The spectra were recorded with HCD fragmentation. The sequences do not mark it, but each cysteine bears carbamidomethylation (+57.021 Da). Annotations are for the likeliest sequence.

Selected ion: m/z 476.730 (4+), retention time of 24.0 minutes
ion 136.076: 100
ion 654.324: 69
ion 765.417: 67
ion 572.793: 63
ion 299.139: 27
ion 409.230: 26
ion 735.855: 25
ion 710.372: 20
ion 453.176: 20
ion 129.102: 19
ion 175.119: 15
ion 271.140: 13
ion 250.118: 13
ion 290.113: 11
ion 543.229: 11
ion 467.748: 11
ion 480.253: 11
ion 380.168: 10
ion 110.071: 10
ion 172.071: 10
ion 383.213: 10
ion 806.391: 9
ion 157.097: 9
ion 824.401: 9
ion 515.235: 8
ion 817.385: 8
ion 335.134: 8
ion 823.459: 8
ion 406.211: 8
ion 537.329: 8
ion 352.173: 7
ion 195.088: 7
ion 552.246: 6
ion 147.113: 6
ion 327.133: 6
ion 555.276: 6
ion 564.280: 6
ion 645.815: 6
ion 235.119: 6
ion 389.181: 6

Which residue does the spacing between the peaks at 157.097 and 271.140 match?
The observed gap, 114.043, agrees with the residue mass of asparagine (N), 114.043.

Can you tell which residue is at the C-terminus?
R, arginine.

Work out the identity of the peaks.
175.119 = y1, 409.230 = y3, 537.329 = y4, 765.417 = y6, 383.213 = y6^2, 480.253 = y8^2, 572.793 = y10^2, 654.324 = y11^2, 735.855 = y12^2, 817.385 = y13^2, 157.097 = b2, 271.140 = b3, 564.280 = y10-NH3^2, 645.815 = y11-NH3^2, 129.102 = a2, 172.071 = int GN, 195.088 = int GH, 235.119 = int HP, 299.139 = int YY-CO, 327.133 = int YY, 335.134 = int GNY, 380.168 = int GQGH, 110.071 = immonium H, 136.076 = immonium Y

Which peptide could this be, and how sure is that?
VGNYYYGQGHPMKPHR (0.99)

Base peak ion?
For m/z 136.076, the assignment is immonium Y: the immonium ion of tyrosine.

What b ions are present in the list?
b2 and b3.

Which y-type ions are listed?
y1, y3, y4, y6, y8, y10, y11, y12 and y13.